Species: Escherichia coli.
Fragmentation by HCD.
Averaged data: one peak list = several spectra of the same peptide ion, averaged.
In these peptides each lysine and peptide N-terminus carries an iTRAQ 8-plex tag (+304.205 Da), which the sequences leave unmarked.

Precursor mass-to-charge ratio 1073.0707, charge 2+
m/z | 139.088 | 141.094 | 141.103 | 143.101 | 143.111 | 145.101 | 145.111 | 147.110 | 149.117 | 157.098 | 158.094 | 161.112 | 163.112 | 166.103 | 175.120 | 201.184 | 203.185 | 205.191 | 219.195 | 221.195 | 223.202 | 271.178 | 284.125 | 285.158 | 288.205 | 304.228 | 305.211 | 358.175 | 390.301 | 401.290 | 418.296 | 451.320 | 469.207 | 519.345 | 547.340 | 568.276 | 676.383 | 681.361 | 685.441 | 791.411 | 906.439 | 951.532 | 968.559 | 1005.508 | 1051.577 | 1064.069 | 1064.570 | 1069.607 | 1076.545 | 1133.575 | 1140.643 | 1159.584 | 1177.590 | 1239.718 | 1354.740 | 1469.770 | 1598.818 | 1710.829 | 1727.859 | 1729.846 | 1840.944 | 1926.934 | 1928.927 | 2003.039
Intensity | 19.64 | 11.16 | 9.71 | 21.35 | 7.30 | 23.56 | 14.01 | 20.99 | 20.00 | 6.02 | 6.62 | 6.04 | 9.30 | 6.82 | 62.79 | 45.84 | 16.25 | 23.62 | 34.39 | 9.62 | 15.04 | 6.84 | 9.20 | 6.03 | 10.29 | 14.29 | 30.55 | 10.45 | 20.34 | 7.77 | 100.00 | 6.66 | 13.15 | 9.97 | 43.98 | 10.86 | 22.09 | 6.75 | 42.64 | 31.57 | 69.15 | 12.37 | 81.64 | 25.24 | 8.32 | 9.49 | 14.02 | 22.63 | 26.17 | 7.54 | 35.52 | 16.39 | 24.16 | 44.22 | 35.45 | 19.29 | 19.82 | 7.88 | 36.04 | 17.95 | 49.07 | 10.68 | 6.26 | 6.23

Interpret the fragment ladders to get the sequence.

The precursor ion (m/z 1073.0707, charge 2+) has a neutral mass of 2144.127 Da.

The y ladder begins at 19.018 (water plus a proton) and is read from the C-terminus:
y1 175.120: +156.102 = R
y2 288.205: +113.085 = L/I
y3 401.290: +113.085 = L/I
y? 685.441: +284.151 = a gap that fits Q + R (order open)
y? 968.559: +283.118 = a gap that fits P + W (order open)
y? 1069.607: +101.048 = T
y? 1140.643: +71.036 = A
y? 1239.718: +99.075 = V
y? 1354.740: +115.022 = D
y? 1469.770: +115.030 = D
y? 1598.818: +129.048 = E
y? 1727.859: +129.041 = E
Mass difference, last y ion to MH+: 417.28 = L/I with the terminal +304.21

b series, N-terminal residue first, counted from a proton (1.007):
b1 418.296: +417.289 = L/I with the terminal +304.21
b2 547.340: +129.044 = E
b3 676.383: +129.043 = E
b4 791.411: +115.028 = D
b5 906.439: +115.028 = D
b6 1005.508: +99.069 = V
b7 1076.545: +71.037 = A
b8 1177.590: +101.045 = T

Putting the steps together: LEEDDVAT<283.118><284.151>LLR. This is not a full sequence. L = Leu or Ile.

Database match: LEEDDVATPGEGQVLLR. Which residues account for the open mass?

283.118: PGE, 283.117 by calculation
284.151: GQV, 284.148 by calculation
The whole peptide comes to 2144.127 Da, against 2144.127 measured.

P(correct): 0.99
Fragment assignments: {"y1-NH3": 158.09, "y1": 175.12, "y2-NH3": 271.18, "int. PGE": 284.13, "int. GQV": 285.16, "y2": 288.21, "cleaved tag": 305.21, "a1": 390.30, "y3": 401.29, "b1": 418.30, "int. PGEGQ": 469.21, "a2": 519.35, "b2": 547.34, "int. PGEGQV": 568.28, "b3": 676.38, "y6": 685.44, "b4": 791.41, "b5": 906.44, "y9-NH3": 951.53, "y9": 968.56, "b6": 1005.51, "prec-H2O 2+": 1064.07, "prec-NH3 2+": 1064.57, "y10": 1069.61, "b7": 1076.55, "y11": 1140.64, "b8-H2O": 1159.58, "b8": 1177.59, "y12": 1239.72, "y13": 1354.74, "y14": 1469.77, "y15": 1598.82, "y16-NH3": 1710.83, "y16": 1727.86, "b15-NH3": 1840.94}